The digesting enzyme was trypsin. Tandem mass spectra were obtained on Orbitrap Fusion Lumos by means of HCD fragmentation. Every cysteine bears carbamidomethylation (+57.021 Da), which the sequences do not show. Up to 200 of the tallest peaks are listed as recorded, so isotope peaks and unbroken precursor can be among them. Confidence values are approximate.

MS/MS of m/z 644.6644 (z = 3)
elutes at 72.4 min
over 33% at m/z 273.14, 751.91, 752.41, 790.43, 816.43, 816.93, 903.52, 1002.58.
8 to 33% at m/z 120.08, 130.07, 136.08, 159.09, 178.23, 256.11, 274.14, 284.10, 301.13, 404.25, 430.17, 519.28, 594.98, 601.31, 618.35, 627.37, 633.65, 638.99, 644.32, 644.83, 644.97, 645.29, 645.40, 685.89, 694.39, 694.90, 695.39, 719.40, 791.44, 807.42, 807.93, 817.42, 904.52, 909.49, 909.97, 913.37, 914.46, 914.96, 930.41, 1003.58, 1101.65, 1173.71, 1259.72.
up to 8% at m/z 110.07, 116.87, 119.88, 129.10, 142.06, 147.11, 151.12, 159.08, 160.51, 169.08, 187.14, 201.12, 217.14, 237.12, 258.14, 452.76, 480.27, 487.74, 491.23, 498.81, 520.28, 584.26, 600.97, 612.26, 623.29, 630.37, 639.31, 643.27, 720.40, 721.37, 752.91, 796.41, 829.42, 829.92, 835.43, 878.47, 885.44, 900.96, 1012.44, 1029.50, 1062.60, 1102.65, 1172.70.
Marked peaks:
147.11	y1+ +K
404.25	y3+ +KE
519.28	y4+ +D
618.35	y5+ +V
719.40	y6+ +T
790.43	y7+ +A
903.52	y8+ +L
1002.58	y9+ +V
1101.65	y10+ +V
1172.70	y11+ +A
1259.72	y12+ +S
630.37	y12++
694.39	y13++ +Q
751.91	y14++ +D
816.43	y15++ +E
301.13	b2+ +NW
430.17	b3+ +E
129.10	y1-H2O+
258.14	y2-H2O+
130.07	y2-NH3++
685.89	y13-NH3++
807.42	y15-H2O++
900.96	y16-NH3++
284.10	b2-NH3+
913.37	b8-NH3+
1012.44	b9-NH3+
273.14	a2+
638.99	parent-NH3+++
159.08	SA internal
201.12	TV internal
159.09	immonium W
274.14	a2+ 13C
520.28	y4+ 13C
694.90	y13++ 13C
720.40	y6+ 13C
791.44	y7+ 13C
807.93	y15-H2O++ 13C
816.93	y15++ 13C
904.52	y8+ 13C
1003.58	y9+ 13C
1102.65	y10+ 13C
1173.71	y11+ 13C
Proposed peptide: NWEDQSAVVLATVDKEK (0.99)
Matched intensity: 64% | Bonds covered: 14 of 16